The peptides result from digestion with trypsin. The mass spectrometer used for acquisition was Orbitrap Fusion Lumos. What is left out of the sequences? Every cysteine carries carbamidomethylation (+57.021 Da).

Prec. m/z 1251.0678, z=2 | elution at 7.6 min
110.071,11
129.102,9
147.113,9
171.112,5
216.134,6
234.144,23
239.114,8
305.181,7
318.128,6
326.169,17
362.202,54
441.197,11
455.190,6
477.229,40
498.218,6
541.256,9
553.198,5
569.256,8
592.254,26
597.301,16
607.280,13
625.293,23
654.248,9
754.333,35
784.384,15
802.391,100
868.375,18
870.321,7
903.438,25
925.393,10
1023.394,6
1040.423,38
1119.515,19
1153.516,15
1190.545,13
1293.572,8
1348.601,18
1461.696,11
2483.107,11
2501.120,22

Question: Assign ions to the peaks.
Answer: 147.113: y1 +K | 234.144: y2 +S | 305.181: y3 +A | 362.202: y4 +G | 477.229: y5 +D | 592.254: y6 +D | 802.391: y8 +PL | 903.438: y9 +T | 1119.515: y11 +SE | 1190.545: y12 +A | 1348.601: y14 +GT | 1461.696: y15 +L | 171.112: b2 +AV | 625.293: b6 | 754.333: b7 +E | 868.375: b8 +N | 925.393: b9 +G | 1040.423: b10 +D | 1153.516: b11 +L | 129.102: y1-H2O | 216.134: y2-H2O | 784.384: y8-H2O | 607.280: b6-H2O | 1023.394: b10-NH3 | 1293.572: b13-H2O | 2501.120: parent | 239.114: internal TH | 318.128: internal TDT | 326.169: internal PLD | 441.197: internal PLDD | 455.190: internal TDTH | 498.218: internal PLDDG | 569.256: internal PLDDGA | 110.071: immonium H

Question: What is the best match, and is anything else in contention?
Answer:
1. AVTDTHENGDLGTASETPLDDGASK - 0.99

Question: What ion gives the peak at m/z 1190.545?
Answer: m/z 1190.545 is due to y12, that is, the last 12 residues (ASETPLDDGASK), charge 1+.

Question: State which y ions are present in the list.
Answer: y1, y2, y3, y4, y5, y6, y8, y9, y11, y12, y14 and y15.

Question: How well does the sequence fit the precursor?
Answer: Error +0.4 ppm vs. calculated m/z 1251.0673.

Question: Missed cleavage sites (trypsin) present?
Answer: Count: 0.